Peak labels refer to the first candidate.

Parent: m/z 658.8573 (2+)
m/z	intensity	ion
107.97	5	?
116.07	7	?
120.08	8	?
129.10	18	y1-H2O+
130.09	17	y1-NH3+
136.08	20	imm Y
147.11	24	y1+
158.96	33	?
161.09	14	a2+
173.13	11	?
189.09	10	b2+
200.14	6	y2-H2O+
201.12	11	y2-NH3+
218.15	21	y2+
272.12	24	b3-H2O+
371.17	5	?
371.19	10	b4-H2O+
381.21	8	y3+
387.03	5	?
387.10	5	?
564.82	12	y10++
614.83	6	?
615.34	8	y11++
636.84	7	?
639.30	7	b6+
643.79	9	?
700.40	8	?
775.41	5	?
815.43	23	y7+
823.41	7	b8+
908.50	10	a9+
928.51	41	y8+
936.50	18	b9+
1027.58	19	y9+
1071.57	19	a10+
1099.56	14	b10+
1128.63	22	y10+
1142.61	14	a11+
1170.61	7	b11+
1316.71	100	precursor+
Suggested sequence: STTVLDALLYAK with a sodium ion in place of a proton (+21.982 Da); the site is not settled
Match confidence: probable, 90%
Protein: succinate dehydrogenase (sdhB, A0A060HCL0) | Position in protein: 56-67 | Precursor neutral mass: 1315.700 Da

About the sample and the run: Sample: Nitrososphaera viennensis EN76. The study characterises the membrane protein complexes of the ammonia-oxidizing archaeon Nitrososphaera viennensis to determine the subunit composition of the ammonia monooxygenase (AMO) complex. Membrane proteins from bioreactor-grown cells were separated by blue native PAGE, and gel bands were analysed by proteomics. The main AMO band was further resolved by SDS-Tricine-PAGE, and an AmoC band was digested with trypsin, chymotrypsin or GluC to distinguish AmoC homologs. Experimental condition: strain: EN76; material: membrane fraction; medium: freshwater medium with ammonium chloride and pyruvate; setting: continuous bioreactor culture; extract: n-dodecyl-beta-D-maltoside solubilised membrane proteins, gel bands. For digestion, trypsin was used. The data come from Q Exactive HF. Where isotope peaks gave a fragment's charge, it was converted to its singly charged m/z.